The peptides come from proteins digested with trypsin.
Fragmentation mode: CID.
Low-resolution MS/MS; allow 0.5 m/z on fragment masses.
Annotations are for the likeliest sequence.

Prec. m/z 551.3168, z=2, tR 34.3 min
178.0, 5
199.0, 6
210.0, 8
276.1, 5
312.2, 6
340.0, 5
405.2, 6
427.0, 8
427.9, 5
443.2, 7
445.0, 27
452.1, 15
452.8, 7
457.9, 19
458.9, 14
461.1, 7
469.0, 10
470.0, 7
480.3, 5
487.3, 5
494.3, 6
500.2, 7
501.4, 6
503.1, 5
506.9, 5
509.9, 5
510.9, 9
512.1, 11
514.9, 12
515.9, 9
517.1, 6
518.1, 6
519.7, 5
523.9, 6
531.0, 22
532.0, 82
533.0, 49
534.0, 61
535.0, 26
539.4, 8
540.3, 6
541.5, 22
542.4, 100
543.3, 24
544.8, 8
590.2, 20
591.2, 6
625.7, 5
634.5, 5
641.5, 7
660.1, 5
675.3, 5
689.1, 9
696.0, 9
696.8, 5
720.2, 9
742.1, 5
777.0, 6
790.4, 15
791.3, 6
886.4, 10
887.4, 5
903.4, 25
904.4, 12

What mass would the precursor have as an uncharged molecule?
1100.619 Da, i.e. (m/z − 1.00728) × 2.

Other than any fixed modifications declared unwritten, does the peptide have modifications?
None.

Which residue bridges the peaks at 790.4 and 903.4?
Subtraction gives 113.0, which matches the residue mass of leucine or isoleucine (L/I) (113.1).

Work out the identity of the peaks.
{"y2": 276.1, "y4": 461.1, "y5": 590.2, "y7": 790.4, "y8": 903.4, "b2": 199.0, "b3": 312.2, "y8-17": 886.4, "b5-18": 494.3, "precursor-18^2+": 542.4, "y5 13C": 591.2, "y7 13C": 791.3, "y8-17 13C": 887.4, "y8 13C": 904.4}

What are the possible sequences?
* VVITVENATR [confident]

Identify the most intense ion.
At m/z 542.4 the ion is precursor-18^2+, which denotes the whole peptide after loss of water.

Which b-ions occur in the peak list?
b2 and b3.